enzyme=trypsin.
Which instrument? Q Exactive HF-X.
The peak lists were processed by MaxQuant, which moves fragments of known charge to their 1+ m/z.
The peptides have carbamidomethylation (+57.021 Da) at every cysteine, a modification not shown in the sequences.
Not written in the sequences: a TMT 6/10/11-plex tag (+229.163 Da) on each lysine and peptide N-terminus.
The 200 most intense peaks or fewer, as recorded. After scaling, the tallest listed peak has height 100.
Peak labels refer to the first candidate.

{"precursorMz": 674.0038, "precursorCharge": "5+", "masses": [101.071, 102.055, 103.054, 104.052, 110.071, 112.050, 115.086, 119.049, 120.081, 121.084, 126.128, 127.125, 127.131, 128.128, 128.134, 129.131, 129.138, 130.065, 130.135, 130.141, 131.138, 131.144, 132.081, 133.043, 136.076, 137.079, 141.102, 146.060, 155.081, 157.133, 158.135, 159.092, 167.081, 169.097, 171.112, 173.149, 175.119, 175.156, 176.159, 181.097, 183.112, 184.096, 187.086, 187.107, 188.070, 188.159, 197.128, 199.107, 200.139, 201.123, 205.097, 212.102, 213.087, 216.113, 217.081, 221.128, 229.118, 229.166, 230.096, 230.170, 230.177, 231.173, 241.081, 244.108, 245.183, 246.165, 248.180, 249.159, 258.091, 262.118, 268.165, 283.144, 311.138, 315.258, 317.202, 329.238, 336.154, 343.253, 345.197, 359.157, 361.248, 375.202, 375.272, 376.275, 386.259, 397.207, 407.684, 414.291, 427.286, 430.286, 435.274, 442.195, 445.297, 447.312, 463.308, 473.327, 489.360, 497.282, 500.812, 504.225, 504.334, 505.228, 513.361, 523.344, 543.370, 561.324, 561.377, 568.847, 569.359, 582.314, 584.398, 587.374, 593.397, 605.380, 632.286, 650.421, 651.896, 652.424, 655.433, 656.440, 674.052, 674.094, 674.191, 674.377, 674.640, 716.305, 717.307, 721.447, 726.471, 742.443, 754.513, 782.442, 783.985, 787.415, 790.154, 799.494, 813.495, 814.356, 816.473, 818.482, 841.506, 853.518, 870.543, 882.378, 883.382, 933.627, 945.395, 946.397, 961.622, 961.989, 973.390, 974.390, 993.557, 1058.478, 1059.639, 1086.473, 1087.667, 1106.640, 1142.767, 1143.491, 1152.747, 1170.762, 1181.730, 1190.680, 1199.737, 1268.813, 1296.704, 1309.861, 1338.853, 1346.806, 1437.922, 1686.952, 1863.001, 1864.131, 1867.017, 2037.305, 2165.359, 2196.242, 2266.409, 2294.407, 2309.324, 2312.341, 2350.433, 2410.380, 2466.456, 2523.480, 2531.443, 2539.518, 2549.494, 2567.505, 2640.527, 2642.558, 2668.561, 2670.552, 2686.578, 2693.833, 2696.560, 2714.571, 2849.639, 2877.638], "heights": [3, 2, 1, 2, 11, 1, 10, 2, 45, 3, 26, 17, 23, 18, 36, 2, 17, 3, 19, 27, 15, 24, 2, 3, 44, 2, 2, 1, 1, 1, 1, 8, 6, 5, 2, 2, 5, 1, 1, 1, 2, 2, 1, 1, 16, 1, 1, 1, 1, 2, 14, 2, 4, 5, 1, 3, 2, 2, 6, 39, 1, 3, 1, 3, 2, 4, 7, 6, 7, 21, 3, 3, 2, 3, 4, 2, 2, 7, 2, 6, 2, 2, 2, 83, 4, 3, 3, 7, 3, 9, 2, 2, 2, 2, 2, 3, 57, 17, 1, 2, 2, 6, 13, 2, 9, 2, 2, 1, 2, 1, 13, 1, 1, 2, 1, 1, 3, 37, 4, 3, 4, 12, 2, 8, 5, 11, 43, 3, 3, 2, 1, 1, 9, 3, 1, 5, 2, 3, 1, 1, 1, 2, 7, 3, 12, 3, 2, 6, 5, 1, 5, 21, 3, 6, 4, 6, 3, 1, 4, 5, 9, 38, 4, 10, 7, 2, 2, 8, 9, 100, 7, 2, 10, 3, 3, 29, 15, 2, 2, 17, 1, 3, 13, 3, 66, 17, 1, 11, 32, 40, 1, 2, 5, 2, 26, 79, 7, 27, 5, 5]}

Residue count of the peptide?
It contains 23 residues.

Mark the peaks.
y1 at 376.275, y2 at 489.360, y2 2+ at 245.183, y3 at 652.424, y4 at 799.494, y10 at 1686.952, y15 at 2196.242, y17 at 2640.527, b1 at 343.253, b2 at 414.291, b3 at 513.361, b4 at 584.398, b5 at 655.433, b6 at 726.471, b8 at 1170.762, b10 at 1338.853, b11 at 1437.922, b12 2+ at 783.985, b14 at 2037.305, b15 at 2165.359, b16 at 2294.407, b18 at 2466.456, b19 at 2567.505, b20 at 2714.571, b21 at 2877.638, b8-H2O at 1152.747, b19-H2O at 2549.494, b20-H2O at 2696.560, a1 at 315.258, a8 at 1142.767, a16 at 2266.409, a19 at 2539.518, a20 at 2686.578, a21 at 2849.639, int. PA-CO at 141.102, int. PA at 169.097, int. AV at 171.112, int. VE-CO at 201.123, int. DT at 217.081, int. VE at 229.118, int. PAV at 268.165, int. FY-CO at 283.144, int. FY at 311.138, int. PAVE at 397.207, int. SK-H2O at 427.286, int. SK at 445.297, int. AASK at 587.374, Q immonium at 101.071, E immonium at 102.055, F immonium at 120.081, Y immonium at 136.076, intact tag at 230.170, reporter ion at 126.128, reporter ion at 127.125, reporter ion at 127.131, reporter ion at 128.128, reporter ion at 128.134, reporter ion at 129.131, reporter ion at 129.138, reporter ion at 130.135, reporter ion at 130.141, reporter ion at 131.138, reporter ion at 131.144, F immonium M+1 at 121.084, Y immonium M+1 at 137.079, intact tag M+1 at 231.173

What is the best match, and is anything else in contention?
1. IAVAAASKPAVEIKQEGDTFYIK | confident, 99%